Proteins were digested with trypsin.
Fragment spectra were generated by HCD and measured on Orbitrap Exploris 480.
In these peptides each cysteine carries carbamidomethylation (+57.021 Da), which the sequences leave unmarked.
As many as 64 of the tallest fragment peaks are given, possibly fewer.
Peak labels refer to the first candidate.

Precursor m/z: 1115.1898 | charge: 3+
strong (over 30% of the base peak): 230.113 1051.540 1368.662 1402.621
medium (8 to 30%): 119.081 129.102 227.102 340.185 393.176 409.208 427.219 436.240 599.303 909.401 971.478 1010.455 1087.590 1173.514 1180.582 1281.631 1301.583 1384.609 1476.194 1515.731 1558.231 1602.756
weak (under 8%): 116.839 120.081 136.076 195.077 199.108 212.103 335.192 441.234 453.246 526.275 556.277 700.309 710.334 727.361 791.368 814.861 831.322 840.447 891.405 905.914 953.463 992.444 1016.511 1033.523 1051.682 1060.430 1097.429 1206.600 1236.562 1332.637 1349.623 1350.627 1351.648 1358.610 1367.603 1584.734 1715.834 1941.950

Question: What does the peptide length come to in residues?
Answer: Number of residues: 30.

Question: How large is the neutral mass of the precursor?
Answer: Mass (neutral) 3342.548 Da, computed as (m/z − 1.00728) × 3.

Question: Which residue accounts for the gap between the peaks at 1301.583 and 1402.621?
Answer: The gap comes to 101.038. The residue that fits is threonine (T), residue mass 101.048.

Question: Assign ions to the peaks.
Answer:
| m/z | ion |
|---|---|
| 335.19 | y3 +STK |
| 436.24 | y4 +T |
| 599.30 | y5 +Y |
| 727.36 | y6 +Q |
| 840.45 | y7 +L |
| 1051.54 | y9 +PN |
| 526.28 | y9(2+) |
| 1180.58 | y10 +E |
| 1281.63 | y11 +T |
| 1368.66 | y12 +S |
| 1515.73 | y13 +F |
| 1602.76 | y14 +S |
| 1715.83 | y15 +L |
| 1941.95 | y17 +PE |
| 971.48 | y17(2+) |
| 1476.19 | y27(2+) |
| 230.11 | b2 +TQ |
| 393.18 | b3 +Y |
| 1060.43 | b10 |
| 1301.58 | b12 +QL |
| 1402.62 | b13 +T |
| 814.86 | b15(2+) +PE |
| 129.10 | y1-H2O |
| 710.33 | y6-NH3 |
| 1033.52 | y9-H2O |
| 212.10 | b2-H2O |
| 1384.61 | b13-H2O |
| 905.91 | b17-H2O(2+) |
| 199.11 | internal TP |
| 227.10 | internal PE |
| 340.19 | internal PEL |
| 427.22 | internal PELS |
| 441.23 | internal LTPE |
| 453.25 | internal PNLQ |
| 120.08 | imm F |
| 136.08 | imm Y |

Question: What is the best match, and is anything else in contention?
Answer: TQYPSSGSHDQLTPELSFSTEPNLQYTSTK (0.98)

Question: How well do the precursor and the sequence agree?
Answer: Error in ppm: -1.6 (calculated m/z 1115.1915).

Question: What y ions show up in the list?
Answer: y3, y4, y5, y6, y7, y9, y10, y11, y12, y13, y14, y15, y17 and y27.

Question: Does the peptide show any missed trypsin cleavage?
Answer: No, none.